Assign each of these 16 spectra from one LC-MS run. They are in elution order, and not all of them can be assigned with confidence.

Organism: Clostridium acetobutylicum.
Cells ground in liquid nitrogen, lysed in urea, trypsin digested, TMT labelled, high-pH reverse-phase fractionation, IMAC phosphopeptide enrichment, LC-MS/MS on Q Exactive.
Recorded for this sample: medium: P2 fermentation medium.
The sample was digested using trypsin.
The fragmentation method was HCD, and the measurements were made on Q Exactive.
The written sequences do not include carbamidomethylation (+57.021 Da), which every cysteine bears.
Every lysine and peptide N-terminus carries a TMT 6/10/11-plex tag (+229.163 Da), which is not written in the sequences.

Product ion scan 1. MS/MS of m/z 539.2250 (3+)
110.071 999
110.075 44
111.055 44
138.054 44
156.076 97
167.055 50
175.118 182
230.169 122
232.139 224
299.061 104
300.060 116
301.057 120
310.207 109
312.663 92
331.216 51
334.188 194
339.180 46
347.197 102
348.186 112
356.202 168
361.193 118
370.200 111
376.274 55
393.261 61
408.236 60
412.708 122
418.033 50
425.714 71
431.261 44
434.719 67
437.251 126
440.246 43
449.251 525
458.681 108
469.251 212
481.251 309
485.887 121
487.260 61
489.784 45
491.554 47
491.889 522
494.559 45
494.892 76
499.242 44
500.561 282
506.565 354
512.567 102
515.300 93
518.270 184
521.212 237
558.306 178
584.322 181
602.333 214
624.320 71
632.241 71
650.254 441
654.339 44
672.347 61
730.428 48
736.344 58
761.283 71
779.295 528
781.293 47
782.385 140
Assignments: 110.071 [immonium H] | 175.118 [y1] | 230.169 [tag ion] | 331.216 [b1] | 370.200 [b5-H3PO4^2] | 434.719 [b6-H3PO4^2] | 458.681 [y7^2] | 499.242 [b7-H3PO4^2] | 506.565 [prec-H3PO4^3] | 515.300 [b3-H3PO4] | 521.212 [y4] | 602.333 [b4-H3PO4] | 632.241 [y5-H2O] | 650.254 [y5] | 761.283 [y6-H2O] | 779.295 [y6]
Match: TT(ph)TSHEEGCER (uncertain, 40%); TTT(ph)SHEEGCER (uncertain, 40%); TTTS(ph)HEEGCER (outside chance, 15%)
Same sequence; the site is what is uncertain.

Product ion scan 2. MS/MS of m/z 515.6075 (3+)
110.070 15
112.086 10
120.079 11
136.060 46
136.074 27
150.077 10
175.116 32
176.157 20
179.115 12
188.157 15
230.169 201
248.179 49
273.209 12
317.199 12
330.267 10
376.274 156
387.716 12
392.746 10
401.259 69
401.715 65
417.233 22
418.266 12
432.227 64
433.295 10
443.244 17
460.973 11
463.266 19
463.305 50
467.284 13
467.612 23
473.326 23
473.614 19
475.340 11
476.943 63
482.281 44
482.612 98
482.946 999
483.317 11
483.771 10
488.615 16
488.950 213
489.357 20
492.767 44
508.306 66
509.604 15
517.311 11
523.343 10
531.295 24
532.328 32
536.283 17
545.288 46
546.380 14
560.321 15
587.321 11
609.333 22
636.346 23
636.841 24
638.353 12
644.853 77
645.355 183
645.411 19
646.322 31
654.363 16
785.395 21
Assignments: 112.086 [immonium R-NH3] | 230.169 [tag ion] | 317.199 [b1] | 376.274 [y1] | 401.259 [y5-H3PO4^2] | 401.715 [b5^2] | 432.227 [b2] | 463.305 [y2] | 482.946 [prec-H3PO4^3] | 492.767 [b7-H3PO4^2] | 508.306 [y7-H3PO4^2] | 509.604 [prec-H2O^3] | 531.295 [b3] | 532.328 [y3-H3PO4] | 536.283 [b8-H3PO4^2] | 645.411 [y4-H3PO4] | 646.322 [b4] | 785.395 [b5-NH3]
Match: SDVDRIS(ph)SK (secure, 98%)
Modifications: phosphorylation on S7; Mass error: -0.4 ppm; Intensity explained: 57%

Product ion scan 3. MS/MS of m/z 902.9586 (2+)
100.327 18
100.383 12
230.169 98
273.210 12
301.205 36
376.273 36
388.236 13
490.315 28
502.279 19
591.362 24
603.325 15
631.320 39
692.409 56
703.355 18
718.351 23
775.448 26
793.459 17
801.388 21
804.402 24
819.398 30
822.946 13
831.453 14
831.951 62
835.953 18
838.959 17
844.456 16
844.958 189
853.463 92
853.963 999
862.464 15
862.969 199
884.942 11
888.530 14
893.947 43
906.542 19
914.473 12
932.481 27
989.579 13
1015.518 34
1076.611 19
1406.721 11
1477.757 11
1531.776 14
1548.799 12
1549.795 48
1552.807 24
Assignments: 230.169 [tag ion] | 273.210 [a1] | 301.205 [b1] | 376.273 [y1] | 388.236 [b2] | 490.315 [y2] | 502.279 [b3] | 591.362 [y3] | 603.325 [y9-H3PO4^2] | 631.320 [b4] | 692.409 [y4] | 718.351 [b5] | 775.448 [y5-H3PO4] | 801.388 [b6-H2O] | 819.398 [b6] | 853.963 [prec-H3PO4^2] | 888.530 [y6-H3PO4] | 893.947 [prec-H2O^2] | 914.473 [b7-H2O] | 932.481 [b7] | 989.579 [y7-H3PO4] | 1015.518 [b8-H3PO4] | 1076.611 [y8-H3PO4] | 1406.721 [y11-H3PO4]
Match: ASNESTIT(ph)TTNK (favoured, 80%); ASNEST(ph)ITTTNK (outside chance, 15%)
Same sequence; the site is what is uncertain.

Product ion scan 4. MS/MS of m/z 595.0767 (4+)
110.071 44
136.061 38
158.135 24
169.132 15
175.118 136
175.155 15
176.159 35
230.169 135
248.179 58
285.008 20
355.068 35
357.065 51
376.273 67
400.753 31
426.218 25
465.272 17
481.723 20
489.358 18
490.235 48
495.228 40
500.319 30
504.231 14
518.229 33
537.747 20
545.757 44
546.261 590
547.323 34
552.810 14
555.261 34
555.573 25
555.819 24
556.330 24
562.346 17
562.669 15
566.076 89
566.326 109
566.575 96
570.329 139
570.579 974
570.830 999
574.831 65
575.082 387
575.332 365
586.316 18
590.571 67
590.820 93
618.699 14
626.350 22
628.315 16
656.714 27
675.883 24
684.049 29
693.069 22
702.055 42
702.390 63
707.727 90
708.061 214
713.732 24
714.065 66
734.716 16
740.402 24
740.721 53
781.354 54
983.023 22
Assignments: 110.071 [immonium H] | 175.118 [y1] | 230.169 [tag ion] | 400.753 [b4-H3PO4^2] | 426.218 [y3] | 465.272 [b5-H3PO4^2] | 555.261 [y4] | 570.579 [prec-H3PO4^4] | 570.830 [prec-H3PO4^4 M+1] | 590.571 [prec-H2O^4] | 590.820 [prec-NH3^4] | 626.350 [y8^2] | 675.883 [y9^2] | 740.402 [y10^2] | 781.354 [y6]
Match: SKGS(ph)EVLKPEENHR (uncertain, 55%); S(ph)KGSEVLKPEENHR (uncertain, 45%)
Same sequence; the site is what is uncertain.

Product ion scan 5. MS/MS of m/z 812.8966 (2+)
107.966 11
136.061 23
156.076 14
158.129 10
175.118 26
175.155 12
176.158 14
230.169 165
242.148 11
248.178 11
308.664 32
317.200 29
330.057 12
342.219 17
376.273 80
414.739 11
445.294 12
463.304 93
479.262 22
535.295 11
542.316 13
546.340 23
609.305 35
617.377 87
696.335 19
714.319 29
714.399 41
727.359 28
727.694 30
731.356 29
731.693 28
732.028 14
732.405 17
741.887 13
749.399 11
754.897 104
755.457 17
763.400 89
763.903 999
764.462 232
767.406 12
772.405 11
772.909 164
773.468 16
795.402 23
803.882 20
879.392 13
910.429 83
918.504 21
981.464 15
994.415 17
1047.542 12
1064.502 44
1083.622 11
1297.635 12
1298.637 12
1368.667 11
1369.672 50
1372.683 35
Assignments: 230.169 [tag ion] | 317.200 [b1] | 376.273 [y1] | 445.294 [y2-H2O] | 463.304 [y2] | 546.340 [y3-H3PO4] | 609.305 [b3] | 617.377 [y4-H3PO4] | 696.335 [b4] | 732.405 [y5-H3PO4] | 763.903 [prec-H3PO4^2] | 767.406 [a5] | 795.402 [b5] | 803.882 [prec-H2O^2] | 910.429 [b6] | 918.504 [y7-H3PO4] | 981.464 [b7] | 1047.542 [y8-H3PO4] | 1064.502 [b8-H3PO4]
Match: SYESVDAT(ph)SK (secure, 98%)
Modifications: phosphorylation on T8; Mass error: -0.8 ppm; Intensity explained: 59%

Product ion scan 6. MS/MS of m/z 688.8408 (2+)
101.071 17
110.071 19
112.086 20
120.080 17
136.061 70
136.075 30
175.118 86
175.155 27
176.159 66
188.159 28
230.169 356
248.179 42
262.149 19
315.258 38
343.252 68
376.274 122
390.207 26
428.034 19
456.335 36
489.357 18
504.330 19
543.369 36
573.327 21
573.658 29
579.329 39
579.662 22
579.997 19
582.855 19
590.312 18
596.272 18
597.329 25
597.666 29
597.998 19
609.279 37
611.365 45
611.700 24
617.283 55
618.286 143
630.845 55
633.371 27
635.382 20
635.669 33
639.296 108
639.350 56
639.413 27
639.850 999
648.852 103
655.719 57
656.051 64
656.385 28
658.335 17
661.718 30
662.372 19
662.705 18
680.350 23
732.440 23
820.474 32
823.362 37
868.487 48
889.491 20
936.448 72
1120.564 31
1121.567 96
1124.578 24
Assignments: 101.071 [immonium Q] | 112.086 [immonium R-NH3] | 136.075 [immonium Y] | 175.118 [y1] | 230.169 [tag ion] | 262.149 [y2] | 315.258 [a1] | 343.252 [b1] | 390.207 [y3] | 456.335 [b2] | 543.369 [b3] | 639.850 [prec-H3PO4^2] | 820.474 [b5] | 823.362 [y7-H3PO4] | 889.491 [b6-H3PO4] | 936.448 [y8-H3PO4]
Match: ILSYNS(ph)QSR (secure, 99%)
Modifications: phosphorylation on S6; Mass error: -2.1 ppm; Intensity explained: 50%

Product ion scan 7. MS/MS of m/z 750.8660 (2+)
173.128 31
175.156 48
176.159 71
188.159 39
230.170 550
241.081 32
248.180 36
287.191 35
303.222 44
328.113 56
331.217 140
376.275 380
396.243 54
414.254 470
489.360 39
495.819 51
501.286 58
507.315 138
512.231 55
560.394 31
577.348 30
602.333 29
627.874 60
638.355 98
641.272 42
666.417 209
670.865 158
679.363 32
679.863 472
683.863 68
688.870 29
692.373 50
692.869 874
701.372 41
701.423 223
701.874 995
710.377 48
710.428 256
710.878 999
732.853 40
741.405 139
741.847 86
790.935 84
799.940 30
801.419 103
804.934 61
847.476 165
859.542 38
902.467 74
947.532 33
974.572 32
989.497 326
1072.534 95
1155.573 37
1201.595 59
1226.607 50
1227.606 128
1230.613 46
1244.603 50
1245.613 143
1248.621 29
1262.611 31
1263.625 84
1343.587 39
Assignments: 230.170 [tag ion] | 303.222 [a1] | 331.217 [b1] | 376.275 [y1] | 414.254 [b2-H3PO4] | 501.286 [b3-H3PO4] | 507.315 [y2] | 512.231 [b2] | 602.333 [b4-H3PO4] | 638.355 [y3] | 701.874 [prec-H3PO4^2] | 801.419 [y4] | 902.467 [y5] | 989.497 [y6] | 1072.534 [y7-H3PO4]
Match: TT(ph)STYMMK (secure, 99%)
Modifications: phosphorylation on T2; Mass error: +0.2 ppm; Intensity explained: 39%

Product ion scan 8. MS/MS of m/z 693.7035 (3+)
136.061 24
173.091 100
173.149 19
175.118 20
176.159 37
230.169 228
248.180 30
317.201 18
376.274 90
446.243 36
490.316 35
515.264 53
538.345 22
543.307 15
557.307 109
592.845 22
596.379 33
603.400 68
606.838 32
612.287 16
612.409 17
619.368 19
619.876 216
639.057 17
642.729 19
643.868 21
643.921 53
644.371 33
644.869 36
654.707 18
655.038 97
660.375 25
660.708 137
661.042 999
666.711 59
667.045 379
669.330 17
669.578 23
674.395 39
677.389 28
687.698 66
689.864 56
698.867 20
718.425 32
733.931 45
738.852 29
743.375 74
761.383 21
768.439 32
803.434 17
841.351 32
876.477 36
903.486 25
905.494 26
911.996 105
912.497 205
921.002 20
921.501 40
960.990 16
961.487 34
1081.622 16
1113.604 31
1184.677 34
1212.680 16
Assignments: 230.169 [tag ion] | 317.201 [b1] | 376.274 [y1] | 446.243 [b2] | 490.316 [y2] | 515.264 [b3-H3PO4] | 538.345 [y5^2] | 603.400 [y3] | 619.876 [y6^2] | 661.042 [prec-H3PO4^3] | 677.389 [y7^2] | 687.698 [prec-H2O^3] | 689.864 [b8-H3PO4^2] | 718.425 [y4] | 733.931 [y8^2] | 738.852 [b8^2] | 743.375 [b5-H3PO4] | 768.439 [y9-H3PO4^2] | 841.351 [b5]
Match: SES(ph)IDYKDINK (secure, 99%)
Modifications: phosphorylation on S3; Mass error: -0.9 ppm; Intensity explained: 50%

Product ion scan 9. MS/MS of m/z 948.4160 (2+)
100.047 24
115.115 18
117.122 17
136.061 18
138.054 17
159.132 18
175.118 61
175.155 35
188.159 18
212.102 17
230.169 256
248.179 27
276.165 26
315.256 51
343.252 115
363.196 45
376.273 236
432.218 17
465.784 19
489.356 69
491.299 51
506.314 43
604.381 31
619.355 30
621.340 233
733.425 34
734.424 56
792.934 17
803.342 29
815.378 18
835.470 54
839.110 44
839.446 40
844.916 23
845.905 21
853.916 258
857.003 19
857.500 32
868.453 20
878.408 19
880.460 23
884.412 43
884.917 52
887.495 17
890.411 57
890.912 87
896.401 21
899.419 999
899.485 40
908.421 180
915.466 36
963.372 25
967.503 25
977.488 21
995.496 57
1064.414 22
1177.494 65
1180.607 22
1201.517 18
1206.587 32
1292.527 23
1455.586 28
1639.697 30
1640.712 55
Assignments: 175.118 [y1] | 212.102 [internal PN] | 230.169 [tag ion] | 276.165 [y2] | 315.256 [a1] | 343.252 [b1] | 363.196 [y3] | 432.218 [y4-H3PO4] | 506.314 [b2] | 621.340 [b3] | 734.424 [b4] | 803.342 [y7-H3PO4] | 835.470 [b5] | 899.419 [prec-H3PO4^2] | 963.372 [y8-H3PO4] | 967.503 [a6] | 977.488 [b6-H2O] | 995.496 [b6] | 1064.414 [y9-H3PO4] | 1177.494 [y10-H3PO4] | 1206.587 [b8] | 1292.527 [y11-H3PO4] | 1455.586 [y12-H3PO4]
Match: LYDITCPNCS(ph)STR (probable, 95%)
Modifications: phosphorylation on S10; Mass error: +0.9 ppm; Intensity explained: 55%

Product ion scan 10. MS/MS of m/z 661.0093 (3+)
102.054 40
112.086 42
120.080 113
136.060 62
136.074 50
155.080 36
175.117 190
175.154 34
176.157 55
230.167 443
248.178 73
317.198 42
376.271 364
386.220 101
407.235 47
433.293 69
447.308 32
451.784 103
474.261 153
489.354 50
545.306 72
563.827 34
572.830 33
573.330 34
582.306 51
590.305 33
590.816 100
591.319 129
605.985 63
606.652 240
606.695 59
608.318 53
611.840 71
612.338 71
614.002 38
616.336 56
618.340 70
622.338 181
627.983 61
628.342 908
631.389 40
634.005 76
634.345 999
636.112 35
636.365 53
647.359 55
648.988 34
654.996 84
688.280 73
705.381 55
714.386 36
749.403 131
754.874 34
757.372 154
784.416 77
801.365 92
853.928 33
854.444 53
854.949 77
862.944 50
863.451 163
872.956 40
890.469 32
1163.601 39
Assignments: 102.054 [immonium E] | 112.086 [immonium R-NH3] | 120.080 [immonium F] | 175.117 [y1] | 230.167 [tag ion] | 317.198 [b1] | 386.220 [b2-H3PO4] | 474.261 [y4] | 563.827 [b9-H3PO4^2] | 582.306 [y11-NH3^2] | 590.305 [b4-H3PO4] | 590.816 [y11^2] | 591.319 [y11^2 M+1] | 628.342 [prec-H3PO4^3] | 647.359 [y12^2] | 654.996 [prec-H2O^3] | 688.280 [b4] | 705.381 [b12-H3PO4^2] | 749.403 [y14^2] | 757.372 [y7] | 801.365 [b5] | 854.949 [b15-H3PO4^2] | 1163.601 [y11-NH3]
Match: SS(ph)GFIPGIRPGEPTTR (probable, 85%)
Modifications: phosphorylation on S2; Mass error: +1.4 ppm; Intensity explained: 45%

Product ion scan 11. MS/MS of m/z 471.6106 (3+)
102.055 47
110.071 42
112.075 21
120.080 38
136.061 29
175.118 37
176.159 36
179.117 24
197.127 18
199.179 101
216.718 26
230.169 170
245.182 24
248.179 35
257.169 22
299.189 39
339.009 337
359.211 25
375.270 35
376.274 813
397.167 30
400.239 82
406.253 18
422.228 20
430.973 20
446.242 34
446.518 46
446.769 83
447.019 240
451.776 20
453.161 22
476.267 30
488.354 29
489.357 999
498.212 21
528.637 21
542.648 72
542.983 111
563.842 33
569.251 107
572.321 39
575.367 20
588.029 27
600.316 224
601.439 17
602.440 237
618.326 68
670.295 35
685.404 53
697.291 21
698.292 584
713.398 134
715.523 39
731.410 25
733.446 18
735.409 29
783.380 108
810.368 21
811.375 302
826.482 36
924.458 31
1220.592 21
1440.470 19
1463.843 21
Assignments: 102.055 [immonium E] | 230.169 [tag ion] | 245.182 [y2^2] | 376.274 [y1] | 397.167 [b1] | 400.239 [b2-H3PO4] | 489.357 [y2] | 498.212 [b2] | 569.251 [b3] | 600.316 [b4-H3PO4] | 602.440 [y3] | 670.295 [a4] | 698.292 [b4] | 713.398 [b5-H3PO4] | 715.523 [y4] | 783.380 [a5] | 811.375 [b5] | 826.482 [b6-H3PO4] | 924.458 [b6]
Match: S(ph)TAEIIIK (probable, 95%)
Modifications: phosphorylation on S1; Mass error: +0.5 ppm; Intensity explained: 66%

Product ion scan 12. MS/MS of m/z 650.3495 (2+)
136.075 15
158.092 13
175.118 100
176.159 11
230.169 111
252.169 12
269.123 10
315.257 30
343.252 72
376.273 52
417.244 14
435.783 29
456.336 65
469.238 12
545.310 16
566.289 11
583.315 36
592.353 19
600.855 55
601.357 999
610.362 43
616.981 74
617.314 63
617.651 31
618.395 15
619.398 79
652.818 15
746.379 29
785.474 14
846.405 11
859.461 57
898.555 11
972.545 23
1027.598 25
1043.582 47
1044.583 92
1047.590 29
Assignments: 136.075 [immonium Y] | 158.092 [y1-NH3] | 175.118 [y1] | 230.169 [tag ion] | 315.257 [a1] | 343.252 [b1] | 417.244 [y3] | 456.336 [b2] | 583.315 [y5-H3PO4] | 601.357 [prec-H3PO4^2] | 619.398 [b3] | 746.379 [y6-H3PO4] | 785.474 [b5-H3PO4] | 859.461 [y7-H3PO4] | 898.555 [b6-H3PO4] | 1027.598 [b7-H3PO4]
Match: LIYPS(ph)IER (secure, 99%)
Modifications: phosphorylation on S5; Mass error: +0.5 ppm; Intensity explained: 71%

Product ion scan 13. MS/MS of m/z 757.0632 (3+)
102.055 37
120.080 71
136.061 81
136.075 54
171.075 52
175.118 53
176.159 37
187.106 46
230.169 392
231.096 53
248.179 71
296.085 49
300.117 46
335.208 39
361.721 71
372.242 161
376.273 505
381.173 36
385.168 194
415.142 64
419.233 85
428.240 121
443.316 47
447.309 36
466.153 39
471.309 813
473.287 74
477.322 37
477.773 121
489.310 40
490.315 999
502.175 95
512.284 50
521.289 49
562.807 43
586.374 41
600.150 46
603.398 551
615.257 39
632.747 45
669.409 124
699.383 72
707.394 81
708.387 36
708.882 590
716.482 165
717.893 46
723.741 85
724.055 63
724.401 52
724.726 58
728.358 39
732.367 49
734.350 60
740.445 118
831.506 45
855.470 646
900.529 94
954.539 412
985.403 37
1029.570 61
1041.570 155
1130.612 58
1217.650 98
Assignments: 102.055 [immonium E] | 187.106 [internal VS] | 230.169 [tag ion] | 231.096 [internal TE] | 372.242 [b2] | 376.273 [y1] | 385.168 [internal PTAD] | 443.316 [a3] | 471.309 [b3] | 473.287 [y2-NH3] | 490.315 [y2] | 586.374 [y3-NH3] | 603.398 [y3] | 669.409 [b5] | 716.482 [y4] | 724.401 [prec-H3PO4^3] | 740.445 [b6] | 831.506 [y5] | 855.470 [b7] | 900.529 [y6-H3PO4] | 954.539 [b8] | 1029.570 [y7-H3PO4] | 1041.570 [b9] | 1130.612 [y8-H3PO4] | 1217.650 [y9-H3PO4]
Match: AAVPTADVSTES(ph)DLINK (favoured, 70%); AAVPTADVST(ph)ESDLINK (outside chance, 25%)
Same sequence; the site is what is uncertain.

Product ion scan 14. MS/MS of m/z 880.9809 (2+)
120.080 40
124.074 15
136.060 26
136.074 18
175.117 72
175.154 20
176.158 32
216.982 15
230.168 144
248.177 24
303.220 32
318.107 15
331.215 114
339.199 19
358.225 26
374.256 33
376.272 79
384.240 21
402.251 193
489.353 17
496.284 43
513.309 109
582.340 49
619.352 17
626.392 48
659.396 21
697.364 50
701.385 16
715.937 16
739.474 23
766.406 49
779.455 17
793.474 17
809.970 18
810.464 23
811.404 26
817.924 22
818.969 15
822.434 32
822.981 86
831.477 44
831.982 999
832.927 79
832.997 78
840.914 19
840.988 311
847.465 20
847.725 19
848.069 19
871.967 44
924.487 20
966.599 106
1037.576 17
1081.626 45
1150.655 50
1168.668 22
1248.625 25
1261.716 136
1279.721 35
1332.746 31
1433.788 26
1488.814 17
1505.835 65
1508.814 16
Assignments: 175.117 [y1] | 230.168 [tag ion] | 303.220 [a1] | 331.215 [b1] | 339.199 [internal PGIA] | 374.256 [a2] | 384.240 [b2-H2O] | 402.251 [b2] | 496.284 [y5-NH3] | 513.309 [y5] | 582.340 [b4-H3PO4] | 626.392 [y6] | 697.364 [b5-H3PO4] | 739.474 [y7] | 811.404 [b6-H3PO4] | 831.982 [prec-H3PO4^2] | 871.967 [prec-H2O^2] | 924.487 [b7-H3PO4] | 966.599 [y9] | 1037.576 [b8-H3PO4] | 1081.626 [y10] | 1150.655 [b9-H3PO4] | 1248.625 [b9] | 1261.716 [y12-H3PO4] | 1332.746 [y13-H3PO4]
Match: TAPT(ph)DNLILPGIAR (secure, 99%)
Modifications: phosphorylation on T4; Mass error: +2.0 ppm; Intensity explained: 63%

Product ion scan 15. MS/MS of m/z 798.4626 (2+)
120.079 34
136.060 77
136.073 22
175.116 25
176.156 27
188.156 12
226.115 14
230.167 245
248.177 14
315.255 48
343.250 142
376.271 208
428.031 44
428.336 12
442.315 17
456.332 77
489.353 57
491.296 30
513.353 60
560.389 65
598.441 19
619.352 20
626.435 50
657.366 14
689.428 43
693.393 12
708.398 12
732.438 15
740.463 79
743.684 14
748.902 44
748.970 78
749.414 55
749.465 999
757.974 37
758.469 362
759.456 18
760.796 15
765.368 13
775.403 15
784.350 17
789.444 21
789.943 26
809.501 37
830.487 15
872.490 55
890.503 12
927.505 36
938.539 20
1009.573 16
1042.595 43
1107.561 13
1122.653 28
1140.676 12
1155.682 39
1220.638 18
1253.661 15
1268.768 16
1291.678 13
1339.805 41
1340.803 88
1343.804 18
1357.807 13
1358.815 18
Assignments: 230.167 [tag ion] | 315.255 [a1] | 343.250 [b1] | 376.271 [y1] | 428.336 [a2] | 456.332 [b2] | 489.353 [y2] | 513.353 [b3] | 560.389 [y3] | 598.441 [a4] | 626.435 [b4] | 689.428 [y4] | 749.465 [prec-H3PO4^2] | 789.444 [prec-H2O^2] | 789.943 [prec-NH3^2] | 809.501 [b6-H3PO4] | 872.490 [y6-H3PO4] | 938.539 [b7-H3PO4] | 1009.573 [b8-H3PO4] | 1042.595 [y8-H3PO4] | 1122.653 [b9-H3PO4] | 1155.682 [y9-H3PO4] | 1220.638 [b9] | 1253.661 [y9]
Match: LLGINS(ph)EAIK (secure, 99%)
Modifications: phosphorylation on S6; Mass error: +0.3 ppm; Intensity explained: 62%

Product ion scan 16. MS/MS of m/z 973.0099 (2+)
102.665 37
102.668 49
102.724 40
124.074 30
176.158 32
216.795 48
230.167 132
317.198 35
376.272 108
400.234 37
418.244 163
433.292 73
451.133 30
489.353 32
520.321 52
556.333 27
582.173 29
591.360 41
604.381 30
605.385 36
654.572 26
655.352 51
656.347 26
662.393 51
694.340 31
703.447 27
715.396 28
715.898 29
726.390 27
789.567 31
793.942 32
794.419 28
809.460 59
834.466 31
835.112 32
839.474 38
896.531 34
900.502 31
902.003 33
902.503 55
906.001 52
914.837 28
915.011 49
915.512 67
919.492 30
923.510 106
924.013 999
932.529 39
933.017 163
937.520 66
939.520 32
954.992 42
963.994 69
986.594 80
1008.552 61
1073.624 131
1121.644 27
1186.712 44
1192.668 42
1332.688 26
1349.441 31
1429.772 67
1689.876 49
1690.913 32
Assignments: 230.167 [tag ion] | 317.198 [b1] | 376.272 [y1] | 400.234 [b2-H2O] | 418.244 [b2] | 433.292 [y2] | 520.321 [y3] | 591.360 [y4] | 655.352 [b5-H3PO4] | 662.393 [y5] | 715.396 [y13-H3PO4^2] | 715.898 [y13-H3PO4^2 M+1] | 726.390 [b6-H3PO4] | 809.460 [y6] | 839.474 [b7-H3PO4] | 924.013 [prec-H3PO4^2] | 937.520 [y7] | 963.994 [prec-H2O^2] | 1008.552 [y8] | 1121.644 [y9] | 1192.668 [y10] | 1429.772 [y13-H3PO4]
Match: STPAS(ph)AIAQFAASGK (secure, 99%)
Modifications: phosphorylation on S5; Mass error: -3.6 ppm; Intensity explained: 55%